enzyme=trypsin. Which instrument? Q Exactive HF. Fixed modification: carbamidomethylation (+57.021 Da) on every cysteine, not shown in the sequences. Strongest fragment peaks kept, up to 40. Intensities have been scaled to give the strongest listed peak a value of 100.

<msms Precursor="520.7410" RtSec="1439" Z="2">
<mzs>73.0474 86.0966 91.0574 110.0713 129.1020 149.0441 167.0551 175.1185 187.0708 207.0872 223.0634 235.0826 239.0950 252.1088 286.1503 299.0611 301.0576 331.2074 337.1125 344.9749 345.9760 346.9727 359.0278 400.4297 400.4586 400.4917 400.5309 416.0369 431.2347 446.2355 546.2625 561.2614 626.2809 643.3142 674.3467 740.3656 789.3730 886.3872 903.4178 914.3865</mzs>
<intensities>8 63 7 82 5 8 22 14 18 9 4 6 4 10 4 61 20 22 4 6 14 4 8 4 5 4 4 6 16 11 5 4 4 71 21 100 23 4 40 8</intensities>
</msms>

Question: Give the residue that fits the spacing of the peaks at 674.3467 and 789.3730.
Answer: It works out to 115.0263, which fits aspartate (D) (residue mass 115.0269).

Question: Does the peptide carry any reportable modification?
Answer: Nope.

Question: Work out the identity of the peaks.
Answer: 175.1185 y1 +R | 331.2074 y3 +VG | 446.2355 y4 +D | 561.2614 y5 +D | 674.3467 y6 +L | 789.3730 y7 +D | 903.4178 y8 +N | 252.1088 b2 +HN | 886.3872 y8-NH3 | 235.0826 b2-NH3 | 86.0966 immonium L/I | 110.0713 immonium H

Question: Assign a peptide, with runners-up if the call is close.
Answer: HNDLDDVGR
Assignment confidence: 0.99
Probably mixed in: EGIPPDQQR/2 at m/z 520.26, with 187.0708 b2 | 431.2347 y3 | 546.2625 y4 | 643.3142 y5 | 740.3656 y6